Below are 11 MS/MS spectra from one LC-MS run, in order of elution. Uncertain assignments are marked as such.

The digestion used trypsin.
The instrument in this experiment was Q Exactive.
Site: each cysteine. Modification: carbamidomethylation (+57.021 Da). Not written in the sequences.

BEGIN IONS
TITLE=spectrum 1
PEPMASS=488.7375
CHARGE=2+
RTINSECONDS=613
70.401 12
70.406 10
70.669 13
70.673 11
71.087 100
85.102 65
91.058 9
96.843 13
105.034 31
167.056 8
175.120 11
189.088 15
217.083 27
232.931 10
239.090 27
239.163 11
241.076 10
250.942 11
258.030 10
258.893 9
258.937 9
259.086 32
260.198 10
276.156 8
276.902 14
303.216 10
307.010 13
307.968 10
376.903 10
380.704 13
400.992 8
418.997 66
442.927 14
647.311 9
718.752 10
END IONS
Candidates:
- SELDNDKR	favoured, 70%
Precursor neutral mass: 975.460 Da
Ions assigned: [(175.12, "y1"), (189.09, "a2"), (217.08, "b2"), (303.22, "y2"), (380.70, "y6²⁺"), (647.31, "y5")]

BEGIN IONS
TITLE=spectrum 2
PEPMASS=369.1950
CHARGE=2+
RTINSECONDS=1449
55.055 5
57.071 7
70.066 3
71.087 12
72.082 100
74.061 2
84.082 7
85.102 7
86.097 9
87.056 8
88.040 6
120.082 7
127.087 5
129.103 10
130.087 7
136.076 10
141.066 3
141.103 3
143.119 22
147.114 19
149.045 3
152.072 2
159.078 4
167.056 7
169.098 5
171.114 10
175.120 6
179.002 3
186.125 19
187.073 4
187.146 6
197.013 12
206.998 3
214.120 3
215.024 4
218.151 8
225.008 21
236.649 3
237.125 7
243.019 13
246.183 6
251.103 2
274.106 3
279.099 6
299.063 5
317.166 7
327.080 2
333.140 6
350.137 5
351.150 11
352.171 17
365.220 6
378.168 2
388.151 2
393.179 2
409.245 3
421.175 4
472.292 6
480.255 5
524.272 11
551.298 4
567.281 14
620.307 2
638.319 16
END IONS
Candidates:
- VASDFAK	probable, 95%
Formula: C33H52N8O11 | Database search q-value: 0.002 | Precursor neutral mass: 736.375 Da
Ions assigned: [(72.08, "immonium V"), (84.08, "immonium K-NH3"), (88.04, "immonium D"), (120.08, "immonium F"), (129.10, "y1-H2O"), (130.09, "y1-NH3"), (141.07, "internal-AS-H2O"), (143.12, "a2"), (147.11, "y1"), (159.08, "internal-AS"), (171.11, "b2"), (218.15, "y2"), (274.11, "internal-ASD"), (350.14, "internal-SDF"), (365.22, "y3"), (421.18, "internal-ASDF"), (567.28, "y5"), (620.31, "y6-H2O"), (638.32, "y6")]

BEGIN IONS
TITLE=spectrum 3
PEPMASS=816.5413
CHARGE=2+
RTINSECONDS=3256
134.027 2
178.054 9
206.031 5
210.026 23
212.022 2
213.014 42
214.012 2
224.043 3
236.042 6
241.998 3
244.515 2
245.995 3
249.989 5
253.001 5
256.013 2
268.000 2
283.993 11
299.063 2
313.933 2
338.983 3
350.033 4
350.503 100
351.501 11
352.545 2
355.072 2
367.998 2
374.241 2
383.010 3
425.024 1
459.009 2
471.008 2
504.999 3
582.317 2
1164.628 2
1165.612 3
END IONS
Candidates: not identified
Precursor neutral mass: 1631.068 Da

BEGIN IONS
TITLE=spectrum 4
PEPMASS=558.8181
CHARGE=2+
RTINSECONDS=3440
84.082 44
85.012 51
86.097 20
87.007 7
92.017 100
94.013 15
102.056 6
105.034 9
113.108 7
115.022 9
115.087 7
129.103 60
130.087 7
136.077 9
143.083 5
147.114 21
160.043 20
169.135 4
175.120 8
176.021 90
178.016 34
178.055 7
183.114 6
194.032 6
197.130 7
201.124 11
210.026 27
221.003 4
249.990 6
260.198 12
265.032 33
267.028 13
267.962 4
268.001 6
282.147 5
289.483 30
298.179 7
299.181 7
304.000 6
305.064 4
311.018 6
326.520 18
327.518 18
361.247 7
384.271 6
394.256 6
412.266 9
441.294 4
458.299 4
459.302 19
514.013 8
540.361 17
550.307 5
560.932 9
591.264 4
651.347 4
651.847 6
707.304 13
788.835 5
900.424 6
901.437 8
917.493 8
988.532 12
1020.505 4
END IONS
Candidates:
- KAADDLAATIK	probable, 85%
Formula: C48H85N13O17 | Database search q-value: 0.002 | Precursor neutral mass: 1115.622 Da
Ions assigned: [(84.08, "immonium K-NH3"), (86.10, "immonium L/I"), (129.10, "y1-H2O"), (130.09, "y1-NH3"), (147.11, "y1"), (183.11, "b2-NH3"), (260.20, "y2"), (361.25, "y3"), (550.31, "prec-NH3²⁺"), (917.49, "y9"), (988.53, "y10")]

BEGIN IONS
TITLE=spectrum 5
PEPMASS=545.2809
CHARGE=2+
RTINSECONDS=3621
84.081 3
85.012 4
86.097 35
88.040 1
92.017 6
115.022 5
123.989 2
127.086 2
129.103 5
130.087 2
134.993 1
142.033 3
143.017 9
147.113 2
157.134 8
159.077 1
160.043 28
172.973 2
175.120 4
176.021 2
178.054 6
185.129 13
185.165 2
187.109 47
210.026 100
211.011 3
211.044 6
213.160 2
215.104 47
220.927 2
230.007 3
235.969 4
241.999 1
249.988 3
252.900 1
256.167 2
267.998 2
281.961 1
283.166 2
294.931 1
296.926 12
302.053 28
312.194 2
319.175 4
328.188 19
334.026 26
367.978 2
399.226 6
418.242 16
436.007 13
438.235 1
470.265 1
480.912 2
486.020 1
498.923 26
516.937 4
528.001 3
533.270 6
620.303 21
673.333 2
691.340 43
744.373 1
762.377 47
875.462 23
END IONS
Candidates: unknown
Precursor neutral mass: 1088.547 Da

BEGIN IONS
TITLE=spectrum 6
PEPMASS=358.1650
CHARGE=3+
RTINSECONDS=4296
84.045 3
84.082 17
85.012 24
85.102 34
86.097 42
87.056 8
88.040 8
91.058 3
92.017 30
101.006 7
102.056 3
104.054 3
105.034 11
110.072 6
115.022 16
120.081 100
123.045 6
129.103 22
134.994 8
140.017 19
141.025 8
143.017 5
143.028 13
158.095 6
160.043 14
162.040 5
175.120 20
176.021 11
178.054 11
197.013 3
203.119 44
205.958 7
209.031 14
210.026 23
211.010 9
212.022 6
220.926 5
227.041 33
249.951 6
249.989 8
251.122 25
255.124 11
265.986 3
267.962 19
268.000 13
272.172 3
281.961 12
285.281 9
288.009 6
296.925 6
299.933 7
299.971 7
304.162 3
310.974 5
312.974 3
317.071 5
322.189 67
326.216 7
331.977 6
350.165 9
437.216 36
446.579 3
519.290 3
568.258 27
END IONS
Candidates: unknown
Precursor neutral mass: 1071.473 Da

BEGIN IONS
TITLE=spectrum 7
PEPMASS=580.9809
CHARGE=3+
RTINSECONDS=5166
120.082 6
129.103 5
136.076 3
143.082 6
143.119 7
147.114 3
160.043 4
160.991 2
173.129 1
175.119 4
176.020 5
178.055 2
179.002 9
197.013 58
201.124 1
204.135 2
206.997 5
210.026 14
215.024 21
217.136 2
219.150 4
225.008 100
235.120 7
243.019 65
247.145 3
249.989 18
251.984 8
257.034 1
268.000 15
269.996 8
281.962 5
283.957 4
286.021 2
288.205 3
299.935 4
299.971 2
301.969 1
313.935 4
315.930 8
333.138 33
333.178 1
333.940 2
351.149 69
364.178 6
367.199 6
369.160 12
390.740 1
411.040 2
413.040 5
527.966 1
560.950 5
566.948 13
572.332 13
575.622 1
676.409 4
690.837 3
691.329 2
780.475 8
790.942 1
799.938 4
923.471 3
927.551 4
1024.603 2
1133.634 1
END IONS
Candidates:
- AAGGITHTLDGAPLVYGK	uncertain, 60%
Precursor neutral mass: 1739.921 Da
Ions assigned: [(129.10, "y1-H2O"), (136.08, "immonium Y"), (143.08, "b2"), (147.11, "y1"), (204.14, "y2"), (367.20, "y3"), (676.41, "y6"), (790.94, "y16-H2O²⁺"), (799.94, "y16²⁺"), (1133.63, "y11")]

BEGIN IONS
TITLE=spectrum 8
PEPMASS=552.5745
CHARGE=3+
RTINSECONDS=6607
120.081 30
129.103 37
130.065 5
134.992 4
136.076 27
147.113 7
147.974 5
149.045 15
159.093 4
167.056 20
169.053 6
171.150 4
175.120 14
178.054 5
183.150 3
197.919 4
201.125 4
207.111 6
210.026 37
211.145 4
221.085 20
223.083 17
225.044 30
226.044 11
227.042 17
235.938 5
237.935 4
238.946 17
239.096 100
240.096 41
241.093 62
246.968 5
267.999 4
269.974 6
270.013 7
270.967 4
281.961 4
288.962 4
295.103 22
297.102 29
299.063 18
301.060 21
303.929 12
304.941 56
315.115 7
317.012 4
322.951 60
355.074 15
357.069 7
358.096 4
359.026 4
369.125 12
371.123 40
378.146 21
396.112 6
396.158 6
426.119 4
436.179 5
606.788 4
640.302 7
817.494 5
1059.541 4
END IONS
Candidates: not identified
Precursor neutral mass: 1654.702 Da

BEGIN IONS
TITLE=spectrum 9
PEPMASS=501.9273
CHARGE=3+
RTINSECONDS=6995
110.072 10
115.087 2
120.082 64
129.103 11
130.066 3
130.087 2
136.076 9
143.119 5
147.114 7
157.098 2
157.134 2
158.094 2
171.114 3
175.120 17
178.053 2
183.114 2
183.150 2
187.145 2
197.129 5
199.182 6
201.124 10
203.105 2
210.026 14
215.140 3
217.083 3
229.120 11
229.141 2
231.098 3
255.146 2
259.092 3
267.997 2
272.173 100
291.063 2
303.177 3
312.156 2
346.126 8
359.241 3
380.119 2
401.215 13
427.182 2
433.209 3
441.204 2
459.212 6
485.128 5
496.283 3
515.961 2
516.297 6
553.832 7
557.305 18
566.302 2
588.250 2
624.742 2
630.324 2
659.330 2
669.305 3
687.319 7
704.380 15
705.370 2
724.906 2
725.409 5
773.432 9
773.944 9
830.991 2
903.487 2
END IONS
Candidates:
- VELSEEIFGLDPR	favoured, 80%
Precursor neutral mass: 1502.760 Da
Ions assigned: [(120.08, "immonium F"), (143.12, "internal-GL-CO"), (158.09, "y1-NH3"), (171.11, "internal-GL"), (175.12, "y1"), (201.12, "a2"), (217.08, "internal-SE"), (229.12, "b2"), (231.10, "internal-EE-CO"), (255.15, "y2-NH3"), (259.09, "internal-EE"), (272.17, "y2"), (346.13, "internal-SEE"), (433.21, "internal-FGLD"), (459.21, "internal-ELSE"), (557.31, "y5"), (659.33, "a6"), (669.31, "b6-H2O"), (687.32, "b6"), (704.38, "y6")]

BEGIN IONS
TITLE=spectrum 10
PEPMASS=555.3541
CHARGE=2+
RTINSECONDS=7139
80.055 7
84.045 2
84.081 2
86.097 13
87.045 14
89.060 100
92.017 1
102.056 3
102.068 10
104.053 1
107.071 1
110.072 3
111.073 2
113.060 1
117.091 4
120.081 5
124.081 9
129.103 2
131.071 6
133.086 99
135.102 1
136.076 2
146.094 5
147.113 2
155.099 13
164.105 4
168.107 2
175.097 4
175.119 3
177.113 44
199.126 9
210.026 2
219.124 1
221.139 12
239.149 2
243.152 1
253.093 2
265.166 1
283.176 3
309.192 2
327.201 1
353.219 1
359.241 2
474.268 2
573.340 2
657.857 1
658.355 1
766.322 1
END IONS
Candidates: no confident match
Precursor neutral mass: 1108.694 Da

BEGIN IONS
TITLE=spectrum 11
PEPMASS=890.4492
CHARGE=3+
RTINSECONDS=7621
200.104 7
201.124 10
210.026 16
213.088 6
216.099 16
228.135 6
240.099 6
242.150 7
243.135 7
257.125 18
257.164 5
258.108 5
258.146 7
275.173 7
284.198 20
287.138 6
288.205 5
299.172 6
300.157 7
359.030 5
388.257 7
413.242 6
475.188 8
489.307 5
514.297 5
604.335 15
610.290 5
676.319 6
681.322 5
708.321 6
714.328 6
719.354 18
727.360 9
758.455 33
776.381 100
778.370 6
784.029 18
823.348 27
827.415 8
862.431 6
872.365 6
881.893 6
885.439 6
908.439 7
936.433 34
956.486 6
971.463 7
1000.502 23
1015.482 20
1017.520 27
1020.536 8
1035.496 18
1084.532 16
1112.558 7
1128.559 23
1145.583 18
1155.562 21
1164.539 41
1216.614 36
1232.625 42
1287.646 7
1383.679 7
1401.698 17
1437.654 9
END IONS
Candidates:
- GLLEEGDIQEALNAAQQIGDDTLQK	secure, 99%
Formula: C112H185N31O44 | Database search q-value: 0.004 | Precursor neutral mass: 2668.326 Da
Ions assigned: [(200.10, "internal-AQ"), (228.14, "internal-LN"), (240.10, "internal-QE-H2O"), (242.15, "internal-IQ"), (243.14, "internal-LE"), (257.13, "internal-QQ"), (257.16, "y2-H2O"), (258.11, "internal-QE"), (258.15, "y2-NH3"), (275.17, "y2"), (284.20, "b3"), (299.17, "internal-ALN"), (388.26, "y3"), (413.24, "b4"), (489.31, "y4"), (604.34, "y5"), (714.33, "b7"), (719.35, "y6"), (776.38, "y7"), (827.42, "b8"), (1000.50, "y9-NH3"), (1017.52, "y9"), (1084.53, "b10"), (1128.56, "y10-NH3"), (1145.58, "y10"), (1155.56, "b11"), (1216.61, "y11"), (1287.65, "y12"), (1383.68, "y13-H2O"), (1401.70, "y13")]